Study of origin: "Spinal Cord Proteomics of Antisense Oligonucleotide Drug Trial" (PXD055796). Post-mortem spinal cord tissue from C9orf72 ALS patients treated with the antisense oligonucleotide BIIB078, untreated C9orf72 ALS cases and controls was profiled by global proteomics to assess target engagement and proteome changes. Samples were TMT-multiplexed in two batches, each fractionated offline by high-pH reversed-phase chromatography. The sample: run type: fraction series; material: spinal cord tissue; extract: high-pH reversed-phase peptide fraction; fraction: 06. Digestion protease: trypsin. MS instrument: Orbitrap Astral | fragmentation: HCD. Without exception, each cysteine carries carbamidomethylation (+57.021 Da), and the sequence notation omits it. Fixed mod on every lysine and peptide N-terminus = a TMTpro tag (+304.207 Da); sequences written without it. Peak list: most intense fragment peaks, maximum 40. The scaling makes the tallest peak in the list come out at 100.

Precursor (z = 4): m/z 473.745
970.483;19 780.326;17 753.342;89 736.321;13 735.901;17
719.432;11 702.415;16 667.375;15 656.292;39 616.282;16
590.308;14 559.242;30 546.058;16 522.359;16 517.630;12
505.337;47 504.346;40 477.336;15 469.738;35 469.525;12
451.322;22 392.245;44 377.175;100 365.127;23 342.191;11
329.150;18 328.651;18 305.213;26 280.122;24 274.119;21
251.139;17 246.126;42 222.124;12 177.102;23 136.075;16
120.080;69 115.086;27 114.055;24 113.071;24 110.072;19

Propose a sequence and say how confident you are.
SIR[+0.9840]GFCLPPHCSR
Match confidence: 90%

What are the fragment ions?
immonium H 110.07 | immonium F 120.08 | internal-CL-28 246.13 | internal-CL 274.12 | y4(2+) 280.12 | whole tag 305.21 | y5(2+) 328.65 | internal-GFC 365.13 | y6(2+) 377.18 | b1 392.25 | a2 477.34 | b2 505.34 | y4 559.24 | y5 656.29 | b9(2+) 667.38 | b4-17 702.42 | b4 719.43 | b10(2+) 735.90 | y6-17 736.32 | y6 753.34